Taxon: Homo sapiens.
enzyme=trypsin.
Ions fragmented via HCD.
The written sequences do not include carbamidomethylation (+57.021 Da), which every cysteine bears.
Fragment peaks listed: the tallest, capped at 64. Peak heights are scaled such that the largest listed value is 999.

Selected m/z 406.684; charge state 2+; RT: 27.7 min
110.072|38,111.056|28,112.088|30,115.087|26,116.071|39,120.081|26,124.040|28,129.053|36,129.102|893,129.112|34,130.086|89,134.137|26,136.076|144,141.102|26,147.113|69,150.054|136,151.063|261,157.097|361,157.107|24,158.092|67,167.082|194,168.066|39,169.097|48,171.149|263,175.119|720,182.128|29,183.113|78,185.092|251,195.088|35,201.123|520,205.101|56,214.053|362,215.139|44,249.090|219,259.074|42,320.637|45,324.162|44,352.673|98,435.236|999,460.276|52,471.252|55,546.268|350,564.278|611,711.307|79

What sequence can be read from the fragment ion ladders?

From precursor m/z 406.684 and charge 2+, the neutral mass comes to 811.353 Da.

y ladder (C-terminus first), start = water + proton (19.018):
y1 175.119: +156.101 = R
y3 435.236: +260.117 = perhaps L/I + M(+15.99), or P + Y (order unknown)
y4 564.278: +129.042 = E
y5 711.307: +147.029 = M(+15.99)
From the last y ion to the intact peptide (MH+): 101.05 = T

Partial sequence: TM[+15.9949]E<gap 260.117>R.

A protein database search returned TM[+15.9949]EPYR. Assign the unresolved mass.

- PY: calculated 260.116, observed 260.117
Total: 811.353 Da calculated, 811.353 Da from the precursor.

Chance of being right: 0.95
Fragment annotation:
mz,ion
112.088,immonium R-17
129.112,immonium R
136.076,immonium Y
157.107,y1-18
158.092,y1-17
175.119,y1
185.092,b2-64
249.090,b2
435.236,y3
546.268,y4-18
564.278,y4
711.307,y5